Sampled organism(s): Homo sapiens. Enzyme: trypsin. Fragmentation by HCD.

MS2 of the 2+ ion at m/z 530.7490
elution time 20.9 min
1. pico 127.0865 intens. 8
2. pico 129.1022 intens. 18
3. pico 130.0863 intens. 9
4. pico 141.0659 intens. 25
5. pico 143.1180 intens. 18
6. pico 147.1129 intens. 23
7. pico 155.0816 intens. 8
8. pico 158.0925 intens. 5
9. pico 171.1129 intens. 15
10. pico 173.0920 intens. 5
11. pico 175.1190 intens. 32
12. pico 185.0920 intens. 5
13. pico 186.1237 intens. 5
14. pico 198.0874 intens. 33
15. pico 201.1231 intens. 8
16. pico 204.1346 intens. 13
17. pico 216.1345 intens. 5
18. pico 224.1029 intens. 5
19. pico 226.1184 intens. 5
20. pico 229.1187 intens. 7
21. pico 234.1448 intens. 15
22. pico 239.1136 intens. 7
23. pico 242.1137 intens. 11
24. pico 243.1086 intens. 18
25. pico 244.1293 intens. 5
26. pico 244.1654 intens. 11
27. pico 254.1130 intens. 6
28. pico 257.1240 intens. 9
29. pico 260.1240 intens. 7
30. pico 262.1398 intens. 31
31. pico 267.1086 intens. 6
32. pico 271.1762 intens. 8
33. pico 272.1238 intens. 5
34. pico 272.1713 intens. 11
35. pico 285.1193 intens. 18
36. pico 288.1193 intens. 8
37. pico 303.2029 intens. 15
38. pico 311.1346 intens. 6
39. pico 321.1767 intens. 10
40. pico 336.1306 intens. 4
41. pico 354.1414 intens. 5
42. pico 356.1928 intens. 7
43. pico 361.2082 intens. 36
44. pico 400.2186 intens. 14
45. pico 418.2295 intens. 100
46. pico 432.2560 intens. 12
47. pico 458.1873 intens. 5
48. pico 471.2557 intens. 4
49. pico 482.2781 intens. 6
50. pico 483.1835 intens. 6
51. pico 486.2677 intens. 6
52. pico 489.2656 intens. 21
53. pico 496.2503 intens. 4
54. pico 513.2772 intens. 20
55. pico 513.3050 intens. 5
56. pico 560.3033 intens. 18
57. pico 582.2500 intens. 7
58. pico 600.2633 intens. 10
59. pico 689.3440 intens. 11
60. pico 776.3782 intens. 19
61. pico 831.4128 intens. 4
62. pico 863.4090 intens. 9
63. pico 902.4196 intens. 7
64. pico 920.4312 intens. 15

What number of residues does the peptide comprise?
The peptide has 11 residues.

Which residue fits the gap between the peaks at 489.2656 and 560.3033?
The residue mass of alanine (A) is 71.0371, which matches the gap of 71.0377.

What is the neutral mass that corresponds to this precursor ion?
The m/z less the proton mass (1.00728), all multiplied by 2, is 1059.483 Da.

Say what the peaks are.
[(147.1129, "y1"), (234.1448, "y2"), (321.1767, "y3"), (418.2295, "y4"), (489.2656, "y5"), (560.3033, "y6"), (689.3440, "y7"), (776.3782, "y8"), (863.4090, "y9"), (920.4312, "y10"), (141.0659, "b1"), (198.0874, "b2"), (285.1193, "b3"), (129.1022, "y1-H2O"), (130.0863, "y1-NH3"), (216.1345, "y2-H2O"), (400.2186, "y4-H2O"), (471.2557, "y5-H2O"), (902.4196, "y10-H2O"), (267.1086, "b3-H2O"), (354.1414, "b4-H2O"), (483.1835, "b5-H2O"), (257.1240, "a3"), (185.0920, "internal-PS"), (254.1130, "internal-EAA-H2O"), (272.1238, "internal-EAA"), (288.1193, "internal-SEA")]

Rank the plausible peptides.
  [+43.0058]-PGSSEAAPSSK	99%

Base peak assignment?
You are looking at y4 at m/z 418.2295, which corresponds to the last 4 residues (PSSK), charge 1+.

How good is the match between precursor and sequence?
The calculated m/z comes out at 530.7489, for an error of +0.2 ppm.

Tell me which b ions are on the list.
b1, b2 and b3.

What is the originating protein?
Brain acid soluble protein 1 (BASP1, P80723), residues 174 to 184.